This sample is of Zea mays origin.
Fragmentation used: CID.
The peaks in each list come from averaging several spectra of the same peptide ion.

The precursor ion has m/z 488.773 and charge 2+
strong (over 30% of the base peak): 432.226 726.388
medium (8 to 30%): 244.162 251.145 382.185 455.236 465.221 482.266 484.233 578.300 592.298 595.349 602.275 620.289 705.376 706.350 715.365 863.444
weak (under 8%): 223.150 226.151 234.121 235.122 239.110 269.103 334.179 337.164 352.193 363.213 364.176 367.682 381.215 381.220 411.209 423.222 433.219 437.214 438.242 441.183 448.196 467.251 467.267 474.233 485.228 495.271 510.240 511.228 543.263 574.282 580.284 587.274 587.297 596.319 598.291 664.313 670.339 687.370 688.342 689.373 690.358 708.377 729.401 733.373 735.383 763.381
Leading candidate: IHMLTHPK
Confidence in the match: 99%
Other candidates: n/a
Calculated mass: 975.5324 Da | Explained intensity: 64% | Backbone bonds with an ion: 6 of 7 | Order taken from the database: P7-K8
Peaks accounted for: 223.150 is a2+, 226.151 is y2-H2O+, 239.110 is internal-TH, 244.162 is y2+, 251.145 is b2+, 269.103 is internal-HM, 334.179 is internal-LTH-H2O, 352.193 is internal-LTH, 363.213 is y3-H2O+, 364.176 is b3-H2O+, 381.220 is y3+, 382.185 is b3+, 423.222 is y7-H2O++, 432.226 is y7++, 467.267 is a4+, 482.266 is y4+, 495.271 is b4+, 578.300 is b5-H2O+, 595.349 is y5+, 596.319 is b5+, 705.376 is a6+, 708.377 is y6-H2O+, 715.365 is b6-H2O+, 726.388 is y6+, 733.373 is b6+, 863.444 is y7+